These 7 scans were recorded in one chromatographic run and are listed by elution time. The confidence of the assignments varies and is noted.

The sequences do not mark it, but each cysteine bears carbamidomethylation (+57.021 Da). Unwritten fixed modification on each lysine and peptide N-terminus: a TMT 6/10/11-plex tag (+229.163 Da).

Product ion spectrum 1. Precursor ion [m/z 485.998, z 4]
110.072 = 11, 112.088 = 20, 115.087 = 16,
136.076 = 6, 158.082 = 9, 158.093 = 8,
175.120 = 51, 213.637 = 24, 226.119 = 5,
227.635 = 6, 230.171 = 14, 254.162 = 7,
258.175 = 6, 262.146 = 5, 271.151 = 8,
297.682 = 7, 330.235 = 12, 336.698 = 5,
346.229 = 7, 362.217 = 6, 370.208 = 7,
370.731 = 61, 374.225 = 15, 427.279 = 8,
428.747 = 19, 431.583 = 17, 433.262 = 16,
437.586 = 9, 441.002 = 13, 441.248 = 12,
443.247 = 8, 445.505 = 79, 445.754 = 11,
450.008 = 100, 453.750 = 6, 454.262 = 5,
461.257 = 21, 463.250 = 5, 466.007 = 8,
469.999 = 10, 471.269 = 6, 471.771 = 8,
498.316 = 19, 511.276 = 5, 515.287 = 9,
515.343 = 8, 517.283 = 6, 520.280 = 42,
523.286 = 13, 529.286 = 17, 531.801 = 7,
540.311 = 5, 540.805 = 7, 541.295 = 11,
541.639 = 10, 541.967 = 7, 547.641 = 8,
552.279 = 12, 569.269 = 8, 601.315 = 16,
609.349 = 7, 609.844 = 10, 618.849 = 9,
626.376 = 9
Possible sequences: {"GSSM[+15.9949]GVRNS[+79.9663]PQALRR": "more likely than not, 80%", "GSS[+79.9663]M[+15.9949]GVRNSPQALRR": "less likely, 5%"}
Localization is not certain.
Explained peaks (best match):
175.120	y1
515.343	y4
258.175	y4 2+
370.731	y6 2+
374.225	b2
461.257	b3
158.093	y1-NH3
427.279	y3-NH3
498.316	y4-NH3
626.376	y5-NH3
362.217	y6-NH3 2+
540.311	y9-H3PO4 2+
443.247	b3-H2O
601.315	b5-CH4SO
552.279	b9-H3PO4 2+
346.229	a2
433.262	a3
469.999	parent-CH4SO 4+
112.088	immonium R-NH3
230.171	cleaved tag

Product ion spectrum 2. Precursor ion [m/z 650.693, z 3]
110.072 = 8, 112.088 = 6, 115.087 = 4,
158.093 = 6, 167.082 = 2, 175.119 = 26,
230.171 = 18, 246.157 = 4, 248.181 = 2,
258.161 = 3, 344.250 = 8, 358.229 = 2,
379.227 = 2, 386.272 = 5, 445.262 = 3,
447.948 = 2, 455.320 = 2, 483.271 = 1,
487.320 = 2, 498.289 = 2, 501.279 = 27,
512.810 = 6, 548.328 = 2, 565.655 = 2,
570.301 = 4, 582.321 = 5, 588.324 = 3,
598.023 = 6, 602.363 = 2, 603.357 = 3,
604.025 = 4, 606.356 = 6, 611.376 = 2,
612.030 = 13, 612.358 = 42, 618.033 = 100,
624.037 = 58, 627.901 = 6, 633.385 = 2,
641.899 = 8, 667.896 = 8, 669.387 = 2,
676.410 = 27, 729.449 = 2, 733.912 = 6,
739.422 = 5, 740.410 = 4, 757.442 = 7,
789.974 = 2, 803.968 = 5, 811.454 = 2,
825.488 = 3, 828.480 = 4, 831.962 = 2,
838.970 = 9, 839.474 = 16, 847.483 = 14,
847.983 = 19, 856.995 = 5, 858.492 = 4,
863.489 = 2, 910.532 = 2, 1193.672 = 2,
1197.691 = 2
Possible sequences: {"REIEAPKS[+79.9663]PGTAR": "almost certain, 99%"}
Explained peaks:
175.119	y1
246.157	y2
501.279	y5
386.272	b1
258.161	b2 2+
757.442	b4
379.227	b4 2+
828.480	b5
641.899	b7 2+
158.093	y1-NH3
483.271	y5-H2O
570.301	y6-H3PO4
512.810	y8-H3PO4 2+
548.328	y9-H3PO4 2+
669.387	y11-H3PO4 2+
733.912	y12-H3PO4 2+
498.289	b2-NH3
611.376	b3-NH3
740.410	b4-NH3
811.454	b5-NH3
633.385	b7-NH3 2+
676.410	b8-H3PO4 2+
803.968	b11-H3PO4 2+
487.320	a2
729.449	a4
618.033	parent-H3PO4 3+
455.320	int(PK)
112.088	immonium R-NH3
230.171	cleaved tag

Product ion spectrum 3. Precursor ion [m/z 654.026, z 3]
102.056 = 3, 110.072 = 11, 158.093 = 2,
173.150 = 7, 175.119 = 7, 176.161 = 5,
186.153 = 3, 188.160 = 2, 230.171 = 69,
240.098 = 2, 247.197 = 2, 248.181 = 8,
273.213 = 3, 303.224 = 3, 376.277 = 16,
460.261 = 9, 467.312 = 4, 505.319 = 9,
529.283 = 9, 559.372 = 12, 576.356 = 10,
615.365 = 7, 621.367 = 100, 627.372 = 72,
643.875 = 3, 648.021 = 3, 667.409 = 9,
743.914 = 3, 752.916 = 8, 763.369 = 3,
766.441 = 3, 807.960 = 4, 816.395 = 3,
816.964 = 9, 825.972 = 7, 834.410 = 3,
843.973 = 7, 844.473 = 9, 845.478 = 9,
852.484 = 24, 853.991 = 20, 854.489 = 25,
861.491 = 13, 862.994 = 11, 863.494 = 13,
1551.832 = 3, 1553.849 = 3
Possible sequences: {"TES[+79.9663]SEALKAEK": "highly likely, 95%"}
Explained peaks:
376.277	y1
505.319	y2
576.356	y3
467.312	y4 2+
559.372	y6 2+
667.409	y8 2+
460.261	b2
766.441	y10-H3PO4 2+
529.283	b3-H3PO4
816.395	b6-H3PO4
643.875	b8-H3PO4 2+
743.914	b10-H3PO4 2+
303.224	a1
621.367	parent-H3PO4 3+
648.021	parent-H2O 3+
102.056	immonium E
230.171	cleaved tag

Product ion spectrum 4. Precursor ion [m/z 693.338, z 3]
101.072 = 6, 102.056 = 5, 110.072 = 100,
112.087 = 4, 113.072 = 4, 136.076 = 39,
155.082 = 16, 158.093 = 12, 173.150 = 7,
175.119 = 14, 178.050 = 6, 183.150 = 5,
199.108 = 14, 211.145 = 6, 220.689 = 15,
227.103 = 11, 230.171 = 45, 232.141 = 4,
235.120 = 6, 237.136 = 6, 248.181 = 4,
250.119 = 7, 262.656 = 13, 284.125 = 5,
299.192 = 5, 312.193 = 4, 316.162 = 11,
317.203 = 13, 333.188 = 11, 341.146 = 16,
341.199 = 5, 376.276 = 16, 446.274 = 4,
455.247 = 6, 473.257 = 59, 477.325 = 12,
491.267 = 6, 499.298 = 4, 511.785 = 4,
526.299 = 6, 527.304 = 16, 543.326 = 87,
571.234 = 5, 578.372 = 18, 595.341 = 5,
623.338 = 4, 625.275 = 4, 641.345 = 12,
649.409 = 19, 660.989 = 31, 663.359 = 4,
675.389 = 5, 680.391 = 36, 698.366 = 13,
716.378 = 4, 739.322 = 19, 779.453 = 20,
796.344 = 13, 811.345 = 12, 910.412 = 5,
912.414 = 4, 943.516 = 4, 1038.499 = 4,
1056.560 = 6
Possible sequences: {"SSS[+79.9663]PAGPENYVHPLTGR": "more likely than not, 75%", "SS[+79.9663]SPAGPENYVHPLTGR": "less likely, 20%"}
Localization is not certain.
Explained peaks (best match):
175.119	y1
232.141	y2
333.188	y3
446.274	y4
543.326	y5
680.391	y6
779.453	y7
1056.560	y9
317.203	b1
571.234	b3
739.322	b5
796.344	b6
158.093	y1-NH3
316.162	y3-NH3
526.299	y5-NH3
663.359	y6-NH3
473.257	b3-H3PO4
641.345	b5-H3PO4
698.366	b6-H3PO4
1038.499	b9-H3PO4
155.082	int(GP)
183.150	int(PL-CO)
199.108	int(PE-CO)
211.145	int(PL)
227.103	int(PE)
235.120	int(HP)
237.136	int(VH)
284.125	int(GPE)
312.193	int(PLT)
341.146	int(PEN)
102.056	immonium E
110.072	immonium H
112.087	immonium R-NH3
136.076	immonium Y
230.171	cleaved tag

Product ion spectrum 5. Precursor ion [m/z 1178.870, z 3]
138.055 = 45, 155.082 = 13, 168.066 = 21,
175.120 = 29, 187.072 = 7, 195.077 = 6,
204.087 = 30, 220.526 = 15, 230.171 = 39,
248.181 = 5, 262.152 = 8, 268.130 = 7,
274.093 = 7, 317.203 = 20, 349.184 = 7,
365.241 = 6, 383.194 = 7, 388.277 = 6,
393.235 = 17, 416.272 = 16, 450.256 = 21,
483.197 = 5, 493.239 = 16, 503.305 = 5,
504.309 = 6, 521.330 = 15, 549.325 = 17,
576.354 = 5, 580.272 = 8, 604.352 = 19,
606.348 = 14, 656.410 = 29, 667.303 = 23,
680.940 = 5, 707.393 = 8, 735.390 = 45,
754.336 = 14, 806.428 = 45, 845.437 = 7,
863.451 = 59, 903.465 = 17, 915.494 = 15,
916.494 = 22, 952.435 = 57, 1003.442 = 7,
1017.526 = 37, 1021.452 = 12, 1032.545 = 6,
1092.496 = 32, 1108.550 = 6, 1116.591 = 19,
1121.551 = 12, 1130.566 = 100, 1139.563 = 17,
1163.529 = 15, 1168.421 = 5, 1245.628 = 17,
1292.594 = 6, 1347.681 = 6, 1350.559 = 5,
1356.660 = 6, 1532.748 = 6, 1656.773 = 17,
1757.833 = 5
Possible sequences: {"YGVGEAGPGVETGEAGLGGGSGGGAAAS[+79.9663]PTSSSGSSSR": "almost certain, 99%"}
Explained peaks:
175.120	y1
262.152	y2
349.184	y3
493.239	y5
580.272	y6
667.303	y7
754.336	y8
952.435	y10
393.235	b1
450.256	b2
549.325	b3
606.348	b4
735.390	b5
806.428	b6
863.451	b7
1017.526	b9
1116.591	b10
1245.628	b11
1532.748	b14
1021.452	y11-H3PO4
1092.496	y12-H3PO4
1163.529	y13-H3PO4
845.437	b7-H2O
365.241	a1
521.330	a3
707.393	a5
155.082	int(GP)
187.072	int(GE)
383.194	int(PGVE)
230.171	cleaved tag

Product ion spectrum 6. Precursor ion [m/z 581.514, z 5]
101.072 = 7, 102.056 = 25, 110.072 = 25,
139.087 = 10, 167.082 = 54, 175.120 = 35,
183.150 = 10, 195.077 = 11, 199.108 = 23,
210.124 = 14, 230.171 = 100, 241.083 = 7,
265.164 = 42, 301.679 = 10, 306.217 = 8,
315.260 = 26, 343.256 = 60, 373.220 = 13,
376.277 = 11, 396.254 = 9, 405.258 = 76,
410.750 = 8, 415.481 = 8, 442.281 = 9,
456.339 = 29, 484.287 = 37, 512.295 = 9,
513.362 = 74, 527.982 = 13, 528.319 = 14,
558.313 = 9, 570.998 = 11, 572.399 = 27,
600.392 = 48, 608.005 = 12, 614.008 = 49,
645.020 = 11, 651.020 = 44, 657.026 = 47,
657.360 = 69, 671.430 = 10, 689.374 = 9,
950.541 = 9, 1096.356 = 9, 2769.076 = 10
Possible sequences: {"ILGSAS[+79.9663]PEEEQEKPILDRPTR": "almost certain, 99%"}
Explained peaks:
175.120	y1
373.220	y3
265.164	y4 2+
484.287	y8 2+
442.281	y9 3+
527.982	y11 3+
570.998	y12 3+
614.008	y13 3+
657.026	y14 3+
689.374	y15 3+
343.256	b1
456.339	b2
513.362	b3
600.392	b4
671.430	b5
512.295	y4-NH3
950.541	y8-NH3
315.260	a1
572.399	a4
199.108	int(PT)
101.072	immonium Q
102.056	immonium E
230.171	cleaved tag
528.319	y11 3+ 13C
657.360	y14 3+ 13C

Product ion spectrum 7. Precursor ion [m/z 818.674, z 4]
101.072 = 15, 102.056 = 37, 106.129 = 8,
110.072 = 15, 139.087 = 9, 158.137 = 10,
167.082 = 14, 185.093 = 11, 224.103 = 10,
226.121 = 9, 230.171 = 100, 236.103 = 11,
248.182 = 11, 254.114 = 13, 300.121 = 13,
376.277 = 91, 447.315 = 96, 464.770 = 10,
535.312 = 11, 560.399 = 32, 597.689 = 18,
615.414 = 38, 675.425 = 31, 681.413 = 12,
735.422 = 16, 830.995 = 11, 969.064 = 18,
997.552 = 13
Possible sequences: {"GLKKDSFSQESS[+79.9663]PSS[+79.9663]PSDLAK": "less likely, 20%", "GLKKDSFSQESS[+79.9663]PSSPS[+79.9663]DLAK": "less likely, 10%", "GLKKDSFSQESSPS[+79.9663]S[+79.9663]PSDLAK": "less likely, 5%", "GLKKDSFS[+79.9663]QESSPSS[+79.9663]PSDLAK": "less likely, 5%"}
Localization is not certain.
Explained peaks (best match):
376.277	y1
447.315	y2
560.399	y3
675.425	y4
615.414	b5 2+
464.770	y7-H3PO4 2+
167.082	int(PS-H2O)
185.093	int(PS)
300.121	int(PSD)
101.072	immonium Q
102.056	immonium E
230.171	cleaved tag

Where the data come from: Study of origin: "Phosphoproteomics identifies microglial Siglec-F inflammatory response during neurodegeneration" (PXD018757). In terms of species, the sample is from Mus musculus. Experimental condition: method: TMT labelled, phosphopeptide enrichment, LC-MS/MS. Cleaved with trypsin. Precursor fragmentation: HCD.